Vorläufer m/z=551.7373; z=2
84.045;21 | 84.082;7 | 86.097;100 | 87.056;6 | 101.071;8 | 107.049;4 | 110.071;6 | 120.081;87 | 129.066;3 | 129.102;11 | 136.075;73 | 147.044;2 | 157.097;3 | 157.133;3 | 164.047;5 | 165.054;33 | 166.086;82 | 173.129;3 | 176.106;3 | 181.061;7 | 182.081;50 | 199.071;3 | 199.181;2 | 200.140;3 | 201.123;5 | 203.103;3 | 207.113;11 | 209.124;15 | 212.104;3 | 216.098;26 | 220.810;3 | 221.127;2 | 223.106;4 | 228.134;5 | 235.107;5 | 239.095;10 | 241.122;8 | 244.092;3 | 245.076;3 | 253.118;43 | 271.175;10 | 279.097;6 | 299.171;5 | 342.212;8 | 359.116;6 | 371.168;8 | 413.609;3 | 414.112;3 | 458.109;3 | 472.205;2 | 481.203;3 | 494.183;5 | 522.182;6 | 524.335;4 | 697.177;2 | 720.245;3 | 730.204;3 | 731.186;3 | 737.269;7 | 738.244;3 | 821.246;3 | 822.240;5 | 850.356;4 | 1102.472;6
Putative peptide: SQYDENLSF, 99%
Mods: none | Chemical formula: C48H67N11O19 | Calculated monoisotopic mass: 1101.4615 Da | Precursor error: -1.3 ppm | Bonds covered: 5 of 8 | Protein match: Probable ATP-dependent RNA helicase DDX27 (DDX27, Q96GQ7) | Location: 181-189 | Organism: Homo sapiens | Neutral mass: 1101.460 Da | Residues the ladder does not order: S1-Q2, Y3-D4, E5-N6
Fragment assignments:
| m/z | ion |
|---|---|
| 166.086 | y1 |
| 253.118 | y2 |
| 216.098 | b2 |
| 494.183 | b4 |
| 737.269 | b6 |
| 850.356 | b7 |
| 235.107 | y2-H2O |
| 199.071 | b2-NH3 |
| 720.245 | b6-NH3 |
| 1102.472 | precursor |
| 173.129 | int. LS-CO |
| 200.140 | int. NL-CO |
| 201.123 | int. LS |
| 228.134 | int. NL |
| 244.092 | int. EN |
| 245.076 | int. DE |
| 279.097 | int. YD |
| 359.116 | int. DEN |
| 472.205 | int. DENL |
| 522.182 | int. YDEN |
| 84.045 | Imm-E-H2O |
| 86.097 | Imm-L/I |
| 87.056 | Imm-N |
| 101.071 | Imm-Q |
| 120.081 | Imm-F |
| 136.075 | Imm-Y |

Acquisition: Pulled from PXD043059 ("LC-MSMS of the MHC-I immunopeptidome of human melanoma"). Source species: Homo sapiens. The sample: extract: MHC class I immunoprecipitated peptides. These are peptides measured without any protease digest. The instrument in this experiment was orbitrap.